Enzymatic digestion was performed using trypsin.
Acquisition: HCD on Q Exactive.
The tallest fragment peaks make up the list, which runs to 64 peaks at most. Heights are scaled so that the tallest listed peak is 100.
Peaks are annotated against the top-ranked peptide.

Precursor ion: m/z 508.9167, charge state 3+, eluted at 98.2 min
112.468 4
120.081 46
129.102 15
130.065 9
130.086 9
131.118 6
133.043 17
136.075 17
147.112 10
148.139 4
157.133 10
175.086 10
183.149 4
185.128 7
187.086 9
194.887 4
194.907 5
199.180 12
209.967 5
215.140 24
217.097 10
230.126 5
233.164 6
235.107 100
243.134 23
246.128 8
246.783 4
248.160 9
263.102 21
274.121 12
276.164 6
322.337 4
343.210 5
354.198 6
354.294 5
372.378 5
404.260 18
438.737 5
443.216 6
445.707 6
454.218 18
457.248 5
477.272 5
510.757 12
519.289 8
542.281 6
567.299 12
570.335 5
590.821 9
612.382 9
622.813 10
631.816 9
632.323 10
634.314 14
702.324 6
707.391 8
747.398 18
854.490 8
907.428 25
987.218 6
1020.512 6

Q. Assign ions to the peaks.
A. 147.112 = y1+; 404.260 = y3+; 519.289 = y4+; 634.314 = y5+; 747.398 = y6+; 907.428 = y7+; 454.218 = y7++; 1020.512 = y8+; 510.757 = y8++; 567.299 = y9++; 631.816 = y10++; 263.102 = b2+; 129.102 = y1-H2O+; 130.086 = y1-NH3+; 445.707 = y7-NH3++; 622.813 = y10-H2O++; 235.107 = a2+; 215.140 = internal EL-CO; 243.134 = internal EL; 246.128 = internal LC(cam)-CO; 274.121 = internal LC(cam); 120.081 = Imm-F; 133.043 = Imm-C(cam); 632.323 = y10++ M+1

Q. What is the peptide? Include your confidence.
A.
#1 DFELLC(cam)LDDTRK (very strong, 99%)

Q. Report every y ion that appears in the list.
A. y1, y3, y4, y5, y6, y7, y8, y9 and y10.

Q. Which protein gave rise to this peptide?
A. Lactotransferrin (Ltf, P08071), residues 586 to 597.

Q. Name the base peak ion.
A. Ion a2+ is the peak at m/z 235.107: the first 2 residues (DF), charge 1+, minus CO.